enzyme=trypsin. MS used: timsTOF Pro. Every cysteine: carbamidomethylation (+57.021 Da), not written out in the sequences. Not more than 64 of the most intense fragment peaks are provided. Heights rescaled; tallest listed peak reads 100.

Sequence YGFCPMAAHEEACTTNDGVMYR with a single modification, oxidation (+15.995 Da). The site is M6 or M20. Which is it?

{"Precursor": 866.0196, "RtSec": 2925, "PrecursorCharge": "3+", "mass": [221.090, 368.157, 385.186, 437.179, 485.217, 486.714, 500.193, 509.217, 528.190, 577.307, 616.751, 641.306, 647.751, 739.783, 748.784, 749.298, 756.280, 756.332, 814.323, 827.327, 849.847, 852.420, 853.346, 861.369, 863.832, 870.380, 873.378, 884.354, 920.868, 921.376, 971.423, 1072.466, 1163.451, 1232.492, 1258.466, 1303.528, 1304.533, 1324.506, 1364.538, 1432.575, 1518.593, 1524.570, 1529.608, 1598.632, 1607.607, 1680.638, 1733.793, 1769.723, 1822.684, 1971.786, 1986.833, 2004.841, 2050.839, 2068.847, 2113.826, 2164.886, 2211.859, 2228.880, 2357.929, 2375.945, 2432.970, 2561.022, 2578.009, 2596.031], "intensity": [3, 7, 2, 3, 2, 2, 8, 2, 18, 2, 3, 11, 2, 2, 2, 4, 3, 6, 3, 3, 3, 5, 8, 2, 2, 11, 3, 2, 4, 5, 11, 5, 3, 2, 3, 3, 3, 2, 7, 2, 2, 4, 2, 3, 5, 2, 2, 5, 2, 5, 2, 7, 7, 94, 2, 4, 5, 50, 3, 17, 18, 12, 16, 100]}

The modification must be on M20, not on M6, to fit y5 at 641.306, y7 at 870.380 and y8 at 971.423. M20 carries the modification: YGFCPMAAHEEACTTNDGVM(ox)YR.

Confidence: near certain
Matched peaks: 221.090 b2, 368.157 b3, 485.217 y3, 500.193 a4, 528.190 b4, 577.307 y5-CH4SO, 616.751 y10^2, 641.306 y5, 756.280 b6, 756.332 y6, 827.327 b7, 849.847 y14^2, 853.346 y7-NH3, 863.832 b15^2, 870.380 y7, 920.868 b16^2, 921.376 b16^2 13C, 971.423 y8, 1072.466 y9, 1232.492 y10, 1303.528 y11, 1304.533 y11 13C, 1364.538 b12, 1432.575 y12, 1524.570 b13, 1607.607 b14-H2O, 1769.723 y15, 1822.684 b16-H2O, 1971.786 y17, 2004.841 y18-CH4SO, 2050.839 y18-H2O, 2068.847 y18, 2164.886 y19-CH4SO, 2211.859 y19-NH3, 2228.880 y19, 2357.929 y20-H2O, 2375.945 y20, 2432.970 y21, 2596.031 prec